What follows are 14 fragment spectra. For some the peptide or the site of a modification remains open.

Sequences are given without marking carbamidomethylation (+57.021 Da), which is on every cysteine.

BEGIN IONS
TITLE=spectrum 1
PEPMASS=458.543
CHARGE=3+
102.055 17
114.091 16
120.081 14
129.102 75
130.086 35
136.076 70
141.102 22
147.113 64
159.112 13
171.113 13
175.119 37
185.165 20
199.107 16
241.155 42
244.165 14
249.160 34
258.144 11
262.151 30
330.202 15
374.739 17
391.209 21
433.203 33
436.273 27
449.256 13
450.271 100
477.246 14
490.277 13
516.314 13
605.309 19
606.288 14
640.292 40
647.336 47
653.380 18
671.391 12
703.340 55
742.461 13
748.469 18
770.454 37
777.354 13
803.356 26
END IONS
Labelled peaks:
mz,ion
175.119,y1 +R
433.203,y3 +EE
391.209,b3 +RAY
490.277,b4 +V
605.309,b5 +D
777.354,b7 +DG
102.055,E immonium
136.076,Y immonium
Sequence: RAYVDDGYEER picked at isotope +1, very strong
Molecular formula: C58H85N17O22
Calculated monoisotopic mass: 1371.6055 Da
Observed mass: 1372.607 Da (M+1 peak)

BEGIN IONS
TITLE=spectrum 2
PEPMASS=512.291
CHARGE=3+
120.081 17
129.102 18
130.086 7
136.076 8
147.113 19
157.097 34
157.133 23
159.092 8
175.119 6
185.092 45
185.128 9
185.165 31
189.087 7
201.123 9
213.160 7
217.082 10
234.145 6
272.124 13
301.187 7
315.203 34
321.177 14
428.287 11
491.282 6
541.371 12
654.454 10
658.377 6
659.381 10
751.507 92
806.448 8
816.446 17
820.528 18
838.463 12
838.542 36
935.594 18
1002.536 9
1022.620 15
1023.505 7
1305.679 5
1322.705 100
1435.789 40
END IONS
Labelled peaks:
mz,ion
147.113,y1 +K
659.381,y12^2+
157.097,b3^2+ +SKP
816.446,b8
129.102,y1-H2O
130.086,y1-NH3
120.081,F immonium
Sequence: SKPVFAVSEVVKDK picked at isotope +2, very weak; or VGAVAYKLAFPPSSK, very weak
Observed mass: 1533.851 Da (M+2 peak)

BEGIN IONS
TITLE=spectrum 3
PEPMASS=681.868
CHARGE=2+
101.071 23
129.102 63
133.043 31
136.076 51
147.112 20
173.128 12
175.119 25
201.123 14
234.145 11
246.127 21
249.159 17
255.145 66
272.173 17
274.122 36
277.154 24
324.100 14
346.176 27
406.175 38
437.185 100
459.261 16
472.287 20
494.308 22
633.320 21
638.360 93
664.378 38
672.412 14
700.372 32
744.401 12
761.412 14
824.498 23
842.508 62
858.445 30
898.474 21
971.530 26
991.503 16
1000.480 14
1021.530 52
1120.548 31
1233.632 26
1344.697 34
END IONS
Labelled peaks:
mz,ion
147.112,y1 +K
234.145,y2 +S
991.503,y9
1120.548,y10 +E
1233.632,y11 +L
129.102,y1-H2O
101.071,Q immonium
Sequence: KLESDLQSLNSK picked at isotope +1, strong
Molecular formula: C57H100N16O22
Calculated monoisotopic mass: 1360.7198 Da
Observed mass: 1361.721 Da (M+1 peak)

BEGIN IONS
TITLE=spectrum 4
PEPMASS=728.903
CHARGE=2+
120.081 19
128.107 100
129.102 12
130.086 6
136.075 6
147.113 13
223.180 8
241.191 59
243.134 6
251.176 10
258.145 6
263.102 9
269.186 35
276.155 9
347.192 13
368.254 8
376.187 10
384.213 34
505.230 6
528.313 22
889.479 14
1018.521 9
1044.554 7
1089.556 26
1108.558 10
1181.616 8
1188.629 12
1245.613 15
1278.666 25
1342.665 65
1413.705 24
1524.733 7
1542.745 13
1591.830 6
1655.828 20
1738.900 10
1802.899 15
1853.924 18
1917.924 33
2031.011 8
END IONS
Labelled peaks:
mz,ion
147.113,y1 +K
528.313,y5
889.479,y8 +FVD
1018.521,y9 +E
1089.556,y10 +A
1188.629,y11 +V
269.186,b2 +[Acetyl]-LL
368.254,b3 +V
129.102,y1-H2O
130.086,y1-NH3
251.176,b2-H2O
128.107,a1
241.191,a2
376.187,int. EFV
120.081,F immonium
Sequence: [Acetyl]-LLVAEFVDPQGVK, moderate
Observed mass: 1455.791 Da

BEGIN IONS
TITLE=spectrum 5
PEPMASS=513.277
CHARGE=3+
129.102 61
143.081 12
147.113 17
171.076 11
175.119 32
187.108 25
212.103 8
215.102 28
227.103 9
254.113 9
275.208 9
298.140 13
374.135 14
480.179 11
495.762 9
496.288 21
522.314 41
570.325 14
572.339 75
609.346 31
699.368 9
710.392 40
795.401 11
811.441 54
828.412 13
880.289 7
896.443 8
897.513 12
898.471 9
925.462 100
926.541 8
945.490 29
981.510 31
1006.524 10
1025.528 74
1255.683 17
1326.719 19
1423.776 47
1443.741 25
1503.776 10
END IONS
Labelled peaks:
mz,ion
147.113,y1 +K
275.208,y2 +K
572.339,y5 +PAE
1255.683,y11
1326.719,y12 +A
1423.776,y13 +P
212.103,b2 +NP
129.102,y1-H2O
298.140,int. PAE
Sequence: NPATEKPEVPAEKK, very strong
Molecular formula: C67H112N18O23
Calculated monoisotopic mass: 1536.8148 Da
Observed mass: 1536.809 Da

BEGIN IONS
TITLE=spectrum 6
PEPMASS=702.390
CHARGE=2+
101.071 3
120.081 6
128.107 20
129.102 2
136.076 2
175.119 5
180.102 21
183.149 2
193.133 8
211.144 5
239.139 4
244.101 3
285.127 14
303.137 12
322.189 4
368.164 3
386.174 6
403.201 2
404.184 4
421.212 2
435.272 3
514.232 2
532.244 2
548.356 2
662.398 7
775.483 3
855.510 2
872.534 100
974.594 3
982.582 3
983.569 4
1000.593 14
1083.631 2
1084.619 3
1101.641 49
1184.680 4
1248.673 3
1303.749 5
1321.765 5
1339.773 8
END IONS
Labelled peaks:
mz,ion
175.119,y1 +R
322.189,y2 +F
435.272,y3 +I
548.356,y4 +L
662.398,y5 +N
775.483,y6 +I
872.534,y7 +P
1000.593,y8 +Q
1101.641,y9 +T
1248.673,y10 +M[Oxidation]
303.137,b2 +[Acetyl]-IM[Oxidation]
404.184,b3 +T
532.244,b4 +Q
855.510,y7-NH3
983.569,y8-NH3
1083.631,y9-H2O
1084.619,y9-NH3
1184.680,y10-CH4SO
239.139,b2-CH4SO
285.127,b2-H2O
386.174,b3-H2O
514.232,b4-H2O
128.107,a1
183.149,int. PI-CO
211.144,int. PI
101.071,Q immonium
120.081,F immonium
Sequence: [Acetyl]-IM[Oxidation]TQPINLIFR, moderate
Observed mass: 1402.765 Da

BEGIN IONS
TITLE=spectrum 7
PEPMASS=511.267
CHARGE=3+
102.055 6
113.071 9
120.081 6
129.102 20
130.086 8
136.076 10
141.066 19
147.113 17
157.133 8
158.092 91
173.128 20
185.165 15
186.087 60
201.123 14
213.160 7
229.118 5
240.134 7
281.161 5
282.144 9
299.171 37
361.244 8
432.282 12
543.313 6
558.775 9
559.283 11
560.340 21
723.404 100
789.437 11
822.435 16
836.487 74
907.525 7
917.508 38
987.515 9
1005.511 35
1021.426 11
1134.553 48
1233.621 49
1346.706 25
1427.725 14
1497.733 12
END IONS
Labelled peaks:
mz,ion
147.113,y1 +K
789.437,y6
1005.511,y8 +SE
1134.553,y9 +E
1233.621,y10 +V
1346.706,y11 +L
186.087,b2 +NA
299.171,b3 +L
129.102,y1-H2O
130.086,y1-NH3
558.775,y9-H2O^2+
281.161,b3-H2O
282.144,b3-NH3
158.092,a2
185.165,int. LV-CO
201.123,int. VE-CO
213.160,int. LV
229.118,int. VE
102.055,E immonium
Sequence: NALVESEGLRNW[Oxidation]K, moderate
Observed mass: 1530.779 Da

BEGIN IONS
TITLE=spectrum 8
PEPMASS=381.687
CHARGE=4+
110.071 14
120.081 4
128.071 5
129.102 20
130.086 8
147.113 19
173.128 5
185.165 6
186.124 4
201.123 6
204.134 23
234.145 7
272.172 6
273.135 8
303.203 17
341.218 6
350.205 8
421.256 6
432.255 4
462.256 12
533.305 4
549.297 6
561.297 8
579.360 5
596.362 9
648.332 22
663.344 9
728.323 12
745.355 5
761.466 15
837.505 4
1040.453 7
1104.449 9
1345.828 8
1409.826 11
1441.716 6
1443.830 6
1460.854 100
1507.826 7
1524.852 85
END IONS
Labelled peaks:
mz,ion
147.113,y1 +K
204.134,y2 +G
303.203,y3 +V
129.102,y1-H2O
130.086,y1-NH3
186.124,y2-H2O
1104.449,b11-H2O
110.071,H immonium
Sequence: [Delta:H(2)C(2)]-M[Oxidation]SGGDHIHSGTVVGK, very weak
Observed mass: 1522.719 Da

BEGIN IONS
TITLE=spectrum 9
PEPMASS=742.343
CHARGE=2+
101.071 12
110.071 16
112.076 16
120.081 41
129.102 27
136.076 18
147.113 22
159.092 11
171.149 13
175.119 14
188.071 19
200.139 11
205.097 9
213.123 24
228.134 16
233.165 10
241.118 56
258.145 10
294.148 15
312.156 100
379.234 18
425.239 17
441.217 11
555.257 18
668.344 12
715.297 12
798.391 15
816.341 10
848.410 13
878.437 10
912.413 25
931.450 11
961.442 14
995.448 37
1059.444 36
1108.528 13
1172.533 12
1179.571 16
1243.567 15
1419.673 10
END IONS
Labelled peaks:
mz,ion
147.113,y1 +K
294.148,y2 +M[Oxidation]
441.217,y3 +F
555.257,y4 +N
668.344,y5 +I
912.413,y7 +DE
816.341,b7
129.102,y1-H2O
848.410,y7-CH4SO
1172.533,b10-H2O
120.081,F immonium
Sequence: [Acetyl]-VDALMDEINFM[Oxidation]K, moderate
Observed mass: 1482.671 Da

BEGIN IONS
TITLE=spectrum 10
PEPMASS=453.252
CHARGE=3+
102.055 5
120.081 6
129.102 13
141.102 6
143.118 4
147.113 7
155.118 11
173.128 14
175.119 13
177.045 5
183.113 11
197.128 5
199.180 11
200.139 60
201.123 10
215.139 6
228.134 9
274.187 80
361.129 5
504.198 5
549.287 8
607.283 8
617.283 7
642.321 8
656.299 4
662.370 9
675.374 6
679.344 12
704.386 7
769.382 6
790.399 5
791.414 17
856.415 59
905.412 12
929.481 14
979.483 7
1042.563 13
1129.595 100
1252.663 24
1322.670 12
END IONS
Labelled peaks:
mz,ion
175.119,y1 +R
274.187,y2 +V
929.481,y8
1042.563,y9 +L
1129.595,y10 +S
228.134,b2 +NI
200.139,a2
173.128,int. IS-CO
183.113,int. IS-H2O
201.123,int. IS
102.055,E immonium
Sequence: NISLSARPEDVR picked at isotope +1, weak
Observed mass: 1356.734 Da (M+1 peak)

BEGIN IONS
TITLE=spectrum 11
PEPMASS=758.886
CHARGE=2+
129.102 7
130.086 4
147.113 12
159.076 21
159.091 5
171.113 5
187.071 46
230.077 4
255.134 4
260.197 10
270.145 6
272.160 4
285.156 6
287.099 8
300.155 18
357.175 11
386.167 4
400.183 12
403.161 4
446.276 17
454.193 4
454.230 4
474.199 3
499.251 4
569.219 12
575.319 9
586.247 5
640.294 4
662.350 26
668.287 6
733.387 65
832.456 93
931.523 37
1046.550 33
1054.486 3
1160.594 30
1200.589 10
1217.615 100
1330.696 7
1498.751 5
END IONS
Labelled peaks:
mz,ion
147.113,y1 +K
260.197,y2 +L
446.276,y3 +W
575.319,y4 +E
662.350,y5 +S
733.387,y6 +A
832.456,y7 +V
931.523,y8 +V
1046.550,y9 +D
1160.594,y10 +N
1217.615,y11 +G
1330.696,y12 +L
187.071,b2 +DA
300.155,b3 +L
357.175,b4 +G
586.247,b6 +ND
129.102,y1-H2O
130.086,y1-NH3
1200.589,y11-NH3
454.193,b5-NH3
569.219,b6-NH3
668.287,b7-NH3
159.076,a2
272.160,a3
171.113,int. LG
230.077,int. ND
285.156,int. LGN
287.099,int. GND
386.167,int. GNDV
400.183,int. LGND
403.161,int. SEW
474.199,int. ASEW
159.091,W immonium
Sequence: DALGNDVVASEWLK, moderate
Observed mass: 1515.757 Da

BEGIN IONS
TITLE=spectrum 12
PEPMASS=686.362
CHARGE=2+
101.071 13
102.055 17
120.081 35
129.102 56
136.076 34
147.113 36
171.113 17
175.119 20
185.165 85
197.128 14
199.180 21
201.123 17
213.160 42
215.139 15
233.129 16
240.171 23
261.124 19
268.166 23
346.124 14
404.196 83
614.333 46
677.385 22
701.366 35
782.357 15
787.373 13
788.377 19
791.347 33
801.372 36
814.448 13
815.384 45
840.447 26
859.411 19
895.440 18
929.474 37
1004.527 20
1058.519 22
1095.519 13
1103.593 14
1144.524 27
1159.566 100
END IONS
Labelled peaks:
mz,ion
147.113,y1 +K
404.196,y3 +PC
614.333,y5 +PL
701.366,y6 +S
814.448,y7 +L
929.474,y8 +D
1058.519,y9 +E
1159.566,y10 +T
213.160,b2 +LV
129.102,y1-H2O
185.165,a2
201.123,int. VT
346.124,int. TED
102.055,E immonium
Sequence: LVTEDLSPLPCK, moderate
Observed mass: 1370.709 Da

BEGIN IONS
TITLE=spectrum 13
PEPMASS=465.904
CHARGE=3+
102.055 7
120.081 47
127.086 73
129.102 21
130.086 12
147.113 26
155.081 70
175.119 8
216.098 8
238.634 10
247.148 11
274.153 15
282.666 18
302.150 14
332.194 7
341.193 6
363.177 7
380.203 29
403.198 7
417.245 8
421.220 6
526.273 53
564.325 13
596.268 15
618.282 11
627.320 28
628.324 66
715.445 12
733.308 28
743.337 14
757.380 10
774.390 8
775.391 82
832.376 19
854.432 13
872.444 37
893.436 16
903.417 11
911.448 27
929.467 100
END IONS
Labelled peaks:
mz,ion
147.113,y1 +K
332.194,y3 +GQ
618.282,y6 +GNN[Deamidated]
733.308,y7 +D
832.376,y8 +V
903.417,y9 +A
380.203,b4
247.148,b5^2+ +L
564.325,b6 +A
282.666,b6^2+
129.102,y1-H2O
130.086,y1-NH3
363.177,b4-NH3
238.634,b5-NH3^2+
274.153,b6-NH3^2+
Sequence: KGGHLAVDGNN[Deamidated]GQK, strong; or KGGHLAVDGN[Deamidated]NGQK, very weak
Molecular formula: C57H94N20O21
Calculated monoisotopic mass: 1394.6902 Da
Observed mass: 1394.690 Da

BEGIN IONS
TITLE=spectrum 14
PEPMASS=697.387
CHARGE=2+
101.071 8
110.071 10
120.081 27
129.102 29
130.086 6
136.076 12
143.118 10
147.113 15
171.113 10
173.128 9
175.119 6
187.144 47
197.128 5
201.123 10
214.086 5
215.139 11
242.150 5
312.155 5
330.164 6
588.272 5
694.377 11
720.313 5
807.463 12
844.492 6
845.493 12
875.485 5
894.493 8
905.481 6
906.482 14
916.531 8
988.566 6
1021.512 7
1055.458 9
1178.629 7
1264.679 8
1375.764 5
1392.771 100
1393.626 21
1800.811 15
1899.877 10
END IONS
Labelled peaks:
mz,ion
147.113,y1 +K
844.492,y9
215.139,b2 +LT
330.164,b3 +D
129.102,y1-H2O
130.086,y1-NH3
197.128,b2-H2O
312.155,b3-H2O
187.144,a2
242.150,int. GAL
120.081,F immonium
845.493,y9 isotope
Sequence: LTDFAGSVVNGALK picked at isotope +2, moderate
Observed mass: 1392.759 Da (M+2 peak)

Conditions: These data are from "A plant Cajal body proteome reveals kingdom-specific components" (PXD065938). The sample was prepared from Nicotiana benthamiana. Enzyme used for proteolysis: trypsin. Where isotope peaks gave a fragment's charge, it was converted to its singly charged m/z.